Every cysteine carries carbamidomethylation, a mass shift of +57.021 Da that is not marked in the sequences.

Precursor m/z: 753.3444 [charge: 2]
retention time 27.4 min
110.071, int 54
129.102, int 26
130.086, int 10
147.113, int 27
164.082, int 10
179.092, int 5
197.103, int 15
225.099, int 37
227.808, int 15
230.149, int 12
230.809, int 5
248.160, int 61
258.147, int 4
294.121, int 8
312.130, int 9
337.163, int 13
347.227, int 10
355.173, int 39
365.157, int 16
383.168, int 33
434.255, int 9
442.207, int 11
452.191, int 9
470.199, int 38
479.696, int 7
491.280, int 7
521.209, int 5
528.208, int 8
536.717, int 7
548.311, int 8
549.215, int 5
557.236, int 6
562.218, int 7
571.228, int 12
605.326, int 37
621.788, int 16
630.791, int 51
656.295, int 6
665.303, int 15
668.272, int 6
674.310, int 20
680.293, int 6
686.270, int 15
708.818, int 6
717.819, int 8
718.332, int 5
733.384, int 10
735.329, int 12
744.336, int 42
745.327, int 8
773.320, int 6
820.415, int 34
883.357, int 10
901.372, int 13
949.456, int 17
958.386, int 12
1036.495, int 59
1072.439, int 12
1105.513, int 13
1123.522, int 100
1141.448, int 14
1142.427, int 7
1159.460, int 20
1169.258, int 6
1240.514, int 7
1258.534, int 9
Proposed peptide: ASSHSSQ[Deamidated]SQGGGSVTK
Reliability: 99%
PTMs: deamidation on Q7 | Molecular formula: C58H96N20O27 | Calculated monoisotopic mass: 1504.6754 Da | Matched intensity: 90% | Cleavages seen: 15 of 15 | Organism: Mus musculus | Measured neutral mass: 1504.674 Da | Residues whose order the peaks leave open: none
Ion assignments:
mz,ion
110.071,imm H
129.102,y1-H2O
130.086,y1-NH3
147.113,y1
197.103,internal-SH-CO
225.099,internal-SH
230.149,y2-H2O
248.160,y2
294.121,internal-SSH-H2O
312.130,internal-SSH
347.227,y3
355.173,a4
365.157,b4-H2O
383.168,b4
434.255,y4
442.207,a5
452.191,b5-H2O
470.199,b5
479.696,b10++
491.280,y5
528.208,b12-NH3++
536.717,b12++
548.311,y6
557.236,b6
571.228,b13-H2O++
605.326,y7
621.788,y13-H2O++
630.791,y13++
665.303,y14-H2O++
668.272,b7-H2O
674.310,y14++
680.293,b15++
686.270,b7
708.818,y15-H2O++
717.819,y15++
733.384,y8
744.336,p-H2O++
820.415,y9
883.357,b9-H2O
901.372,b9
949.456,y10
958.386,b10
1036.495,y11
1072.439,b12
1105.513,y12-H2O
1123.522,y12
1141.448,b13-H2O
1142.427,b13-NH3
1159.460,b13
1240.514,b14-H2O
1258.534,b14

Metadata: Sample: Mus musculus. Digested with trypsin. Spectra were acquired by HCD fragmentation; the instrument was Orbitrap Exploris 480.